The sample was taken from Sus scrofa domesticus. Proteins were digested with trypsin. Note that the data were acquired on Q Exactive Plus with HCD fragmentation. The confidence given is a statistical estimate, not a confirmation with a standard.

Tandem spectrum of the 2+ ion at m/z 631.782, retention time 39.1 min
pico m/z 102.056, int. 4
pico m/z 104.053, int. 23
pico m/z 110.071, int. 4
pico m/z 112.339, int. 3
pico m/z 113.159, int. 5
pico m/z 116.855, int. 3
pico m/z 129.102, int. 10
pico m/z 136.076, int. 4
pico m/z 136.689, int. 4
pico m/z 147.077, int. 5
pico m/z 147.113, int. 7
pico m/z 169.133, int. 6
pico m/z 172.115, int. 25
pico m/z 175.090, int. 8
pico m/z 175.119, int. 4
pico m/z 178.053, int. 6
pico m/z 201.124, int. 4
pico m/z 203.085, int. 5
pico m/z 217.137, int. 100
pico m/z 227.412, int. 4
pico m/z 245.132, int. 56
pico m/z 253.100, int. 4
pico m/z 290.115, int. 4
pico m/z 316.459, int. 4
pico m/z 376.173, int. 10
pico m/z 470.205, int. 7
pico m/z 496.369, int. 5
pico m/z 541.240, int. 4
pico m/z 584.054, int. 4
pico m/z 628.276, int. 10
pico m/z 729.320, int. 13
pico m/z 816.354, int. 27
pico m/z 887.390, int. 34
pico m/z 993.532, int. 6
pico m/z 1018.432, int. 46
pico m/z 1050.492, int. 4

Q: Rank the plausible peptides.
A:
1. MLMASTSAC[+57.0215]YK, secure

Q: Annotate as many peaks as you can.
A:
| m/z | ion |
|---|---|
| 104.053 | Imm-M |
| 129.102 | y1-H2O |
| 136.076 | Imm-Y |
| 147.113 | y1 |
| 175.090 | int(MA-CO) |
| 203.085 | int(MA) |
| 217.137 | a2 |
| 245.132 | b2 |
| 290.115 | int(MAS) |
| 376.173 | b3 |
| 470.205 | y3 |
| 541.240 | y4 |
| 628.276 | y5 |
| 729.320 | y6 |
| 816.354 | y7 |
| 887.390 | y8 |
| 1018.432 | y9 |

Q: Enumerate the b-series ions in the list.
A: b2 and b3.

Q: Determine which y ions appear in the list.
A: y1, y3, y4, y5, y6, y7, y8 and y9.